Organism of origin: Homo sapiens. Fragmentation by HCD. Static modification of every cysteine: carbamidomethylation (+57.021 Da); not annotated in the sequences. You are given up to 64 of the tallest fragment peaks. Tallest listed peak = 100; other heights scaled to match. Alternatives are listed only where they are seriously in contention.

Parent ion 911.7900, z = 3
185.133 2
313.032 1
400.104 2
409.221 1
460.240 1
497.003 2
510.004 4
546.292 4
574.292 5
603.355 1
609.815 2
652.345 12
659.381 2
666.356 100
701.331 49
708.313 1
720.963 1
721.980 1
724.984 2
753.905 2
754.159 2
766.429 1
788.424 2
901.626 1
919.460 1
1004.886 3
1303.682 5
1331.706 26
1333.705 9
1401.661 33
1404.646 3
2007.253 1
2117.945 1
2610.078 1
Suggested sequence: (ac)-LDEYQELLDIKLALDMEIHAYR
Match confidence: 60%
Competing matches: AM(ox)KGAGTDEGCLIEILASRTPEEIR, probability 10%; none of these, probability 30%
The evidence is split between these peptides.
Fragment assignments (top candidate):
| m/z | ion |
|---|---|
| 409.221 | y3 |
| 574.292 | y9 2+ |
| 919.460 | y7 |